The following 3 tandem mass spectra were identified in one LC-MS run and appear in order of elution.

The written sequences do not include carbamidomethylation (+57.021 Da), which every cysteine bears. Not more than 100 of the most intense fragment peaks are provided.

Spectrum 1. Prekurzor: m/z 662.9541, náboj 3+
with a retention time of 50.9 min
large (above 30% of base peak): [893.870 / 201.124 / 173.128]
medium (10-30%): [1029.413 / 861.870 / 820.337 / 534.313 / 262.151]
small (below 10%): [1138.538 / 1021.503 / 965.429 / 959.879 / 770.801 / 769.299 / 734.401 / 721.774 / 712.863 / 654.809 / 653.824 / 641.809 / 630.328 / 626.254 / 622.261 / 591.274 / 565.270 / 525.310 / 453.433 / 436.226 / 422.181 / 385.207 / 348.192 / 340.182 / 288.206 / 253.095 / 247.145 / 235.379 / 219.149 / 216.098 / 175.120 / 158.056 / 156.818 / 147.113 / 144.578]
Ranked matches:
* TVFVVDHCPYM[+15.9949]AESCR (prob. 0.99)
Formula: C84H127N23O27S3
Protein's organism: Homo sapiens
What each peak is:
a(2)+ 173.128
y(1)+ 175.120
b(2)+ 201.124
int. VF-CO 219.149
int. VF 247.145
int. DH 253.095
b(3)+ 348.192
y(3)+ 422.181
y(5)+ 622.261
y(6)+ 769.299
y(12)++ 770.801
y(13)++ 820.337
y(14)-CH4SO++ 861.870
y(14)++ 893.870
y(8)+ 1029.413

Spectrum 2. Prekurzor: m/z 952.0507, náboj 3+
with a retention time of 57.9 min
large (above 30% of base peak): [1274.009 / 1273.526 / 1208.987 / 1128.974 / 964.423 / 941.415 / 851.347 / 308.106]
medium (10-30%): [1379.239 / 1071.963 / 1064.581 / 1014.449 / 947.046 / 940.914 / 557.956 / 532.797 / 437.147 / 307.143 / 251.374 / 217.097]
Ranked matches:
* FCECDNFNCDRSNGLICGGNGVCK selected as M+1 (prob. 0.90)
Formula: C112H173N37O41S5
Protein's organism: Homo sapiens
What each peak is:
y(2)+ 307.143
b(2)+ 308.106
b(3)+ 437.147
y(8)+ 851.347
y(17)++ 940.914
y(17)++ M+1 941.415
y(9)+ 964.423
y(18)++ 1014.449
y(20)++ 1128.974
y(21)++ 1208.987
y(22)++ 1273.526
b(22)++ 1274.009

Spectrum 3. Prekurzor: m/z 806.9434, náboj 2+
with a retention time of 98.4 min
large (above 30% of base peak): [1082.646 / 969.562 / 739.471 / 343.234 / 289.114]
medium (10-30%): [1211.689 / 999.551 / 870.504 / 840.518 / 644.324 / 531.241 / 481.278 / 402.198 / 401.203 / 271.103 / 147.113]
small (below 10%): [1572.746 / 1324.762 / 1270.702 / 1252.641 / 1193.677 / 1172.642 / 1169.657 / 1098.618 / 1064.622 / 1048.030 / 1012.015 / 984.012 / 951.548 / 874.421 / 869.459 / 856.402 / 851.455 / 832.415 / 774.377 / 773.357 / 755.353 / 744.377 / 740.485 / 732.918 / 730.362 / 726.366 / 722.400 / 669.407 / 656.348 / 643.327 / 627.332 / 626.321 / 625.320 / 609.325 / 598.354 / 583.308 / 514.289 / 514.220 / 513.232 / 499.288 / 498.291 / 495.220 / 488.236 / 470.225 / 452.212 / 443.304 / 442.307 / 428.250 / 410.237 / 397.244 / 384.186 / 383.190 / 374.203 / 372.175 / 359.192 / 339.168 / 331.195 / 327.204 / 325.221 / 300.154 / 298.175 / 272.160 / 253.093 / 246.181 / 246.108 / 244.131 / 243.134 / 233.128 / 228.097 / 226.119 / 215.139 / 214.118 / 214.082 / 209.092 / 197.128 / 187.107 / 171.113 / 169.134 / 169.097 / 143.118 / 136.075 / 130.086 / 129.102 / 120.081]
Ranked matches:
* [+43.0058]-STGLELETPSLVPVK (prob. 0.99)
Formula: C71H121N17O25
Protein's organism: Homo sapiens
What each peak is:
y(1)-H2O+ 129.102
y(1)-NH3+ 130.086
int. GL-CO 143.118
y(1)+ 147.113
int. VP-CO 169.134
int. GL 171.113
int. VP 197.128
b(2)-H2O+ 214.082
int. LE-CO 215.139
int. LE 243.134
y(2)+ 246.181
b(3)-H2O+ 271.103
int. TGL 272.160
b(3)+ 289.114
int. PSL 298.175
int. GLE 300.154
y(3)-H2O+ 325.221
y(3)+ 343.234
int. ELE 372.175
a(4)+ 374.203
b(4)-H2O+ 384.186
int. PSLV 397.244
int. TGLE 401.203
b(4)+ 402.198
y(4)+ 442.307
b(5)-H2O+ 513.232
b(5)+ 531.241
b(6)+ 644.324
y(14)-H2O++ 732.918
y(7)+ 739.471
b(7)-H2O+ 755.353
y(8)+ 840.518
b(8)-H2O+ 856.402
b(8)+ 874.421
y(9)-H2O+ 951.548
y(9)+ 969.562
y(10)+ 1082.646
y(11)-H2O+ 1193.677
y(11)+ 1211.689
b(12)-H2O+ 1252.641
y(12)+ 1324.762

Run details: Sample origin: Homo sapiens. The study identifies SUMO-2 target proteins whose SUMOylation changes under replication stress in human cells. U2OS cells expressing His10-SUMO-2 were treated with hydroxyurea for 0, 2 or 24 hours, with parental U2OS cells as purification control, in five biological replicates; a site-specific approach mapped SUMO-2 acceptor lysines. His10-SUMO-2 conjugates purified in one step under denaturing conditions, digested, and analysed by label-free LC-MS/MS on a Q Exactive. For digestion, trypsin was used. The method of fragmentation was HCD.